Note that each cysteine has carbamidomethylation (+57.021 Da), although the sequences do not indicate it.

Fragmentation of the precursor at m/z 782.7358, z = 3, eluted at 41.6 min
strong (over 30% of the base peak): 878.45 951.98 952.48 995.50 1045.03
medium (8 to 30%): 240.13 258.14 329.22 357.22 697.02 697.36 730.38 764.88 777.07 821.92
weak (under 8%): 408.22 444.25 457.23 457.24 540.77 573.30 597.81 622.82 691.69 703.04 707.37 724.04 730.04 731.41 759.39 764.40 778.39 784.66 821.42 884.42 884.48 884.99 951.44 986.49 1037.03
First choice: ASVVSFNIDGIHPYDVGSIIDK, probable
PTMs: none; Monoisotopic mass: 2345.1903 Da; Mass error: -2.0 ppm; Matched intensity: 80%; Measured neutral mass: 2345.186 Da; Order not fixed by the main ion series: A1-S2, G10-I19, I20-K22
Labelled peaks: y13^2+ 707.37 | y14^2+ 764.88 | y15^2+ 821.42 | y16^2+ 878.45 | y17^2+ 951.98 | y18^2+ 995.50 | y19^2+ 1045.03 | y19^3+ 697.02 | y20^3+ 730.04 | b3 258.14 | b4 357.22 | b5 444.25 | b19^2+ 986.49 | b3-18 240.13 | b6-18 573.30 | a4 329.22 | prec-17^3+ 777.07 | y19^3+ M+1 697.36 | y20^3+ M+1 730.38 | y17^2+ M+1 952.48

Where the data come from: This one is from Flavobacterium sp. F52. Experimental condition: material: whole cells; medium: minimal A medium with glucose. The proteins underwent trypsin digestion. Acquired on Orbitrap Fusion.